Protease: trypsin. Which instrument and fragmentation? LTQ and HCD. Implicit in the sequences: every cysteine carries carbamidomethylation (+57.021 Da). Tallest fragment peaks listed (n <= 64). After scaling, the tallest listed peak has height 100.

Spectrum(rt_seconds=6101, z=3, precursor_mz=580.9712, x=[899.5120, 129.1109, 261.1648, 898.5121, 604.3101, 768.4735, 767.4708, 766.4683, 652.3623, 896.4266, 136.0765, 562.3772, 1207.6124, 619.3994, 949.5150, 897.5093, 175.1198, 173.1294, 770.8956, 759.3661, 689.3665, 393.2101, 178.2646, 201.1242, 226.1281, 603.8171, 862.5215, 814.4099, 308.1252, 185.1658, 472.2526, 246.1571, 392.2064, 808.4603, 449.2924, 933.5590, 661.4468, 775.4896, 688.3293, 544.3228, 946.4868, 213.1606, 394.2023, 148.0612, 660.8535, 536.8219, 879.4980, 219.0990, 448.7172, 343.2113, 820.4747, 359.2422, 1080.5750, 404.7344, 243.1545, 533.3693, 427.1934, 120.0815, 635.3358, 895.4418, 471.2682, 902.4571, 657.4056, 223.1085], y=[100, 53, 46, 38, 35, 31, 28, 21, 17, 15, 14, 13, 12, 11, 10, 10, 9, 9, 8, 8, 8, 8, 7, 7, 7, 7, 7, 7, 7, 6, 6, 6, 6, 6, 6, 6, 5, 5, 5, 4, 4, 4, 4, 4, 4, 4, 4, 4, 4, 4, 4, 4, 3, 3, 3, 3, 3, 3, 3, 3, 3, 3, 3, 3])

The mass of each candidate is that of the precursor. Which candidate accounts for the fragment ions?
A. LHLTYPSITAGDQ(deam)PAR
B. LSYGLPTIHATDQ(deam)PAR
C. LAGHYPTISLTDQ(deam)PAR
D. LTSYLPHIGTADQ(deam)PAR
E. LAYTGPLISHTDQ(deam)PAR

B - LSYGLPTIHATDQ(deam)PAR. b and y ions matched to peaks: 6 for A, 16 for B, 7 for C, 7 for D and 7 for E.

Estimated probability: 98%
Explained peaks: y11²⁺ at 604.3101; y8 at 896.4266; immonium Y at 136.0765; y11 at 1207.6124; y1 at 175.1198; a2 at 173.1294; y14²⁺ at 770.8956; y7 at 759.3661; y13²⁺ at 689.3665; b2 at 201.1242; y15²⁺ at 814.4099; internal SYG at 308.1252; y4 at 472.2526; y2 at 246.1571; y6 at 688.3293; y12²⁺ at 660.8535; y8²⁺ at 448.7172; y3 at 343.2113; b12²⁺ at 635.3358